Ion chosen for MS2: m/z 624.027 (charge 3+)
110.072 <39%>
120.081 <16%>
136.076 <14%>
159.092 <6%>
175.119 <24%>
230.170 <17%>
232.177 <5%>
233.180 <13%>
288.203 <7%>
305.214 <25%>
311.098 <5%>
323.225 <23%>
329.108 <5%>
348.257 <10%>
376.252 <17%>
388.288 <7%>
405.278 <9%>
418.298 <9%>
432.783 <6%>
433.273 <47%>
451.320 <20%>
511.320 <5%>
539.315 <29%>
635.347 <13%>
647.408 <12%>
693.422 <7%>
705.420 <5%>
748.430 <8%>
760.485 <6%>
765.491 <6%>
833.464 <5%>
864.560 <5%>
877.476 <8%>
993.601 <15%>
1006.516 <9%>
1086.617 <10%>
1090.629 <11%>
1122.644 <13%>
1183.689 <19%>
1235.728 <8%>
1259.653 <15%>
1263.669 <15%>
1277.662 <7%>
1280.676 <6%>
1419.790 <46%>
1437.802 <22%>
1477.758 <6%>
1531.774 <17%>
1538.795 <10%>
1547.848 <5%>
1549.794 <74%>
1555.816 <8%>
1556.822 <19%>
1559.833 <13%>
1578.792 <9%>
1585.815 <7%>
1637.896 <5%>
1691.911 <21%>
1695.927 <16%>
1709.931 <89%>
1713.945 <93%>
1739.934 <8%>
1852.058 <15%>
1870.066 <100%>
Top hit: [TMTpro]-QW[Oxidation]IEEVTGK[TMTpro]R (confidence 90%)
PTMs: a TMTpro tag on the N-terminus, oxidation on W2 and a TMTpro tag on K9 | Calculated monoisotopic mass: 1869.0605 Da | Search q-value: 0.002 | Order not fixed by the main ion series: T7-K9
Marked peaks:
110.072 <39%> "?"
120.081 <16%> "?"
136.076 <14%> "?"
159.092 <6%> "immonium W"
175.119 <24%> "y1+"
230.170 <17%> "?"
232.177 <5%> "?"
233.180 <13%> "?"
288.203 <7%> "?"
305.214 <25%> "tag ion"
311.098 <5%> "?"
323.225 <23%> "?"
329.108 <5%> "?"
348.257 <10%> "?"
376.252 <17%> "?"
388.288 <7%> "?"
405.278 <9%> "a1+"
418.298 <9%> "?"
432.783 <6%> "y5++"
433.273 <47%> "b1+"
451.320 <20%> "?"
511.320 <5%> "?"
539.315 <29%> "?"
635.347 <13%> "b2+"
647.408 <12%> "?"
693.422 <7%> "?"
705.420 <5%> "?"
748.430 <8%> "b3+"
760.485 <6%> "?"
765.491 <6%> "y4+"
833.464 <5%> "?"
864.560 <5%> "y5+"
877.476 <8%> "b4+"
993.601 <15%> "y6+"
1006.516 <9%> "b5+"
1086.617 <10%> "?"
1090.629 <11%> "?"
1122.644 <13%> "y7+"
1183.689 <19%> "?"
1235.728 <8%> "y8+"
1259.653 <15%> "?"
1263.669 <15%> "?"
1277.662 <7%> "?"
1280.676 <6%> "?"
1419.790 <46%> "y9-H2O+"
1437.802 <22%> "y9+"
1477.758 <6%> "?"
1531.774 <17%> "?"
1538.795 <10%> "?"
1547.848 <5%> "?"
1549.794 <74%> "?"
1555.816 <8%> "?"
1556.822 <19%> "?"
1559.833 <13%> "?"
1578.792 <9%> "?"
1585.815 <7%> "?"
1637.896 <5%> "?"
1691.911 <21%> "?"
1695.927 <16%> "?"
1709.931 <89%> "?"
1713.945 <93%> "?"
1739.934 <8%> "?"
1852.058 <15%> "?"
1870.066 <100%> "precursor+"

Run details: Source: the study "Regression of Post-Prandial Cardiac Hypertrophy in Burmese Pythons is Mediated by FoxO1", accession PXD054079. The sample comes from Python bivittatus. Conditions of this sample: material: heart ventricle tissue; mixed: pooled feeding timepoints (TMT multiplex). The digesting enzyme was trypsin. The mass spectrometer used for acquisition was Q Exactive HF-X. Charge deconvolution was applied to those fragments whose charge was readable.